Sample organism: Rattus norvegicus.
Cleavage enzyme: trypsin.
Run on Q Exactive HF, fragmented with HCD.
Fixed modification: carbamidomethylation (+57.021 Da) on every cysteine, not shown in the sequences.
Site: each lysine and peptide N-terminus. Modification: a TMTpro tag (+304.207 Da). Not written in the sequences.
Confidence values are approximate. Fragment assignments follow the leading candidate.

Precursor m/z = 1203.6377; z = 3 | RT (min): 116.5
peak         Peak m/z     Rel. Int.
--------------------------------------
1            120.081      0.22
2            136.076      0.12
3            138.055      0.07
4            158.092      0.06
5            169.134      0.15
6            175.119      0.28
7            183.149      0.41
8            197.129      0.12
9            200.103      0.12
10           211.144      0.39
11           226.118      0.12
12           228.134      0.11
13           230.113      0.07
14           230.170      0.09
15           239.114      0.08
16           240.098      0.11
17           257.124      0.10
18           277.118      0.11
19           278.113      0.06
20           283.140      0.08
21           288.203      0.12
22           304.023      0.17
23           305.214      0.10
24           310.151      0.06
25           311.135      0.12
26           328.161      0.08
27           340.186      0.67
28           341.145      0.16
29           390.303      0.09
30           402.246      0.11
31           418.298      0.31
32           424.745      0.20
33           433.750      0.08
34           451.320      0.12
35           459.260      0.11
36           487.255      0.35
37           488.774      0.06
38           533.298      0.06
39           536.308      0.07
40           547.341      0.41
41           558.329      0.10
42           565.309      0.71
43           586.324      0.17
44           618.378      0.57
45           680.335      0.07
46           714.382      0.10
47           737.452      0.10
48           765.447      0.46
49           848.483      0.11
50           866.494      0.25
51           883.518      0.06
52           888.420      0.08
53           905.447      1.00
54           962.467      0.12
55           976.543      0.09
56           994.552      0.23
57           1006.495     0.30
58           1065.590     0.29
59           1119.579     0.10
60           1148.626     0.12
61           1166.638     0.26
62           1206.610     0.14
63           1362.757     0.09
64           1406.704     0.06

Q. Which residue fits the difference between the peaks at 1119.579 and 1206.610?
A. It works out to 87.031, which fits serine (S) (residue mass 87.032).

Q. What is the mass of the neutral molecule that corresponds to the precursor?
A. Multiplying (m/z − 1.00728) by 3 gives a neutral mass of 3607.891 Da.

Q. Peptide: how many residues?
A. Its length is 29 residues.

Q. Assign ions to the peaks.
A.
imm. F: 120.081
imm. Y: 136.076
y1-NH3: 158.092
int. PV-CO: 169.134
y1: 175.119
int. PL-CO: 183.149
int. PV: 197.129
int. QA: 200.103
int. PL: 211.144
int. PQ: 226.118
int. VQ: 228.134
int. TQ: 230.113
int. QQ: 257.124
int. EF: 277.118
int. YN: 278.113
y2: 288.203
cleaved tag: 305.214
int. QQA: 328.161
int. PLE: 340.186
int. PQD: 341.145
a1: 390.303
y3: 402.246
b1: 418.298
int. PLEF: 487.255
int. PVPLE: 536.308
b2: 547.341
y4: 565.309
int. PLEFV: 586.324
b3: 618.378
y5: 680.335
int. PLEFVQ: 714.382
a4: 737.452
b4: 765.447
b5-H2O: 848.483
b5: 866.494
y7-NH3: 888.420
y7: 905.447
b6-H2O: 976.543
b6: 994.552
y8: 1006.495
b7: 1065.590
y9: 1119.579
b8-H2O: 1148.626
b8: 1166.638
y10: 1206.610
b10: 1362.757

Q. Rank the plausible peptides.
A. LEAFTQATPVPLEFVQQAQSLTPQDYNLR
Confidence: very strong, 99%

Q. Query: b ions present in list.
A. b1, b2, b3, b4, b5, b6, b7, b8 and b10.